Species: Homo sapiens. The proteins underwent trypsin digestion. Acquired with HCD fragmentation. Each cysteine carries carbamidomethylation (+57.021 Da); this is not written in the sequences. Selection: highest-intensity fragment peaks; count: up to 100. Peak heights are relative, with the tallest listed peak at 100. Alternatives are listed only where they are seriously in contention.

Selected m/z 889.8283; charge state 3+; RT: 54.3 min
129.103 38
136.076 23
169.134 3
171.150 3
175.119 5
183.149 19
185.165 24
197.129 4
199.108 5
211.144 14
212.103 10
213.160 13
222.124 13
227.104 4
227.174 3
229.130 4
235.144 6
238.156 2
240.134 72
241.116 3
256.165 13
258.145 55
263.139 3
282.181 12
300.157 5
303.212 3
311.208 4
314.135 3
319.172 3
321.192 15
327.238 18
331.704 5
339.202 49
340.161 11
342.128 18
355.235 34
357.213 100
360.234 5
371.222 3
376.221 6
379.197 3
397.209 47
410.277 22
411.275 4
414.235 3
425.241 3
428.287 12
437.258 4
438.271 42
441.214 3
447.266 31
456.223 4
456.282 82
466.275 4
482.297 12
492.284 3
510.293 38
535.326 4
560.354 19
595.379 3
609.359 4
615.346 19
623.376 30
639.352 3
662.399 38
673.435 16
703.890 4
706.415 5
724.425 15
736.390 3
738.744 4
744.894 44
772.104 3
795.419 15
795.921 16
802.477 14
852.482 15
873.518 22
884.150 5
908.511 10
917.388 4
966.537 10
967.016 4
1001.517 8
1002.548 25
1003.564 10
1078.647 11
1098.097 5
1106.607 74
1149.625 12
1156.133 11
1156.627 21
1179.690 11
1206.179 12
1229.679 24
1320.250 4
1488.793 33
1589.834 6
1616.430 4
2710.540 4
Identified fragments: 303.212 y2, 360.234 y3, 447.266 y4, 560.354 y5, 673.435 y6, 802.477 y7, 873.518 y8, 437.258 y8²⁺, 1002.548 y9, 1149.625 y10, 639.352 y11²⁺, 1488.793 y13, 744.894 y13²⁺, 1589.834 y14, 795.419 y14²⁺, 908.511 y16²⁺, 1001.517 y18²⁺, 1106.607 y20²⁺, 1156.133 y21²⁺, 258.145 b2, 357.213 b3, 456.282 b4, 852.482 b8, 1078.647 b10, 1179.690 b11, 129.103 y1-H2O, 736.390 y13-NH3²⁺, 1098.097 y20-NH3²⁺, 240.134 b2-H2O, 241.116 b2-NH3, 339.202 b3-H2O, 438.271 b4-H2O, 535.326 b5-H2O, 428.287 a4, 884.150 p-NH3³⁺, 169.134 int(VP-CO), 183.149 int(PL-CO), 197.129 int(VP), 199.108 int(TP), 211.144 int(PL), 212.103 int(PN), 227.174 int(II), 282.181 int(PLA), 300.157 int(LAD), 327.238 int(KVV), 340.161 int(PNQ), 397.209 int(PLAD), 510.293 int(PLADI), 623.376 int(PLADII), 795.921 y14²⁺+i, 1156.627 y21²⁺+i
First choice: EKVVPLADIITPNQFEAELLSGRK, probability 0.99
Elemental formula: C120H199N31O37; Precursor mass error: -0.5 ppm; Explained intensity: 72%; Protein: Pyridoxal kinase (PDXK, O00764); Protein positions: 138-161; Species: Homo sapiens; Observed mass: 2666.463 Da; Order not shown by the fragments: E1-K2, P5-L6, A7-D8, P12-N13, R23-K24